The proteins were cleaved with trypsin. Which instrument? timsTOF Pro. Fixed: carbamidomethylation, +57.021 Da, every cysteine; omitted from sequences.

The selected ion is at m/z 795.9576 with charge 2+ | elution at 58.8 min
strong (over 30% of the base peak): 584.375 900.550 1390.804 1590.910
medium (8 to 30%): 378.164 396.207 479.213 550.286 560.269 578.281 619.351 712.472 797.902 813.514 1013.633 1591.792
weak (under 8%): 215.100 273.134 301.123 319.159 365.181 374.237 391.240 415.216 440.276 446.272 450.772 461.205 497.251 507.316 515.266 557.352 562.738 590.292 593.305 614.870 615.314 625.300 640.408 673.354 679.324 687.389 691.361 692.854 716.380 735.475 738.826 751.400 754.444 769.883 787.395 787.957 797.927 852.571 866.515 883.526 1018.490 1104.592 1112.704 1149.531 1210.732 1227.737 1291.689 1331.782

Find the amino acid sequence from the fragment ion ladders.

From precursor m/z 795.9576 and charge 2+, the neutral mass comes to 1589.901 Da.

y ions: C-terminus first, starting mass water plus a proton (19.018):
y 374.237: +355.219 = an open gap
y 584.375: +210.138 = perhaps L/I + P (order unknown)
y 712.472: +128.097 = K
y 813.514: +101.042 = T
y 900.550: +87.036 = S
y 1013.633: +113.083 = L/I
y 1112.704: +99.071 = V
y 1227.737: +115.033 = D
y 1390.804: +163.067 = Y
Subtract the last y ion from the whole peptide (MH+): 200.10 = perhaps L/I + S, or T + V (order unknown)

Stepping through the b ions from the N-terminus, beginning from a proton (1.007):
b 479.213: +478.206 = an open gap
b 578.281: +99.068 = V
b 691.361: +113.080 = L/I
b 1104.592: +413.231 = an open gap

Across the two ladders, b 1104.592 to the complement of y 584.375: 97.05 = P
Across the two ladders, b 1104.592 to the complement of y 374.237: 113.09 = L/I

Result: {200.10}YDVLSTKPL{355.219}, incomplete where a mass is shown. Mass does not tell L from I, so L stands for either.

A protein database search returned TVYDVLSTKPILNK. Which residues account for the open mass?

- TV: calculated 200.116, observed 200.10
- LNK: calculated 355.222, observed 355.219
Its calculated mass is 1589.903 Da, and the precursor gives 1589.901.

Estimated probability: 99%
Identified fragments: p = 1590.91 | y12 = 1390.80 | y8 = 900.55 | y5 = 584.38 | y9 = 1013.63 | b5 = 578.28 | b4 = 479.21 | internal VYD = 378.16 | y6 = 712.47 | y7 = 813.51 | b5-H2O = 560.27 | a5 = 550.29 | y11 = 1227.74 | y9++ = 507.32 | y8-NH3 = 883.53 | b6-H2O = 673.35 | y12-NH3++ = 687.39 | b4-H2O = 461.21 | b6 = 691.36 | y10 = 1112.70 | internal DV = 215.10 | y3 = 374.24 | internal DVLS = 415.22 | b10 = 1104.59 | y8++ = 450.77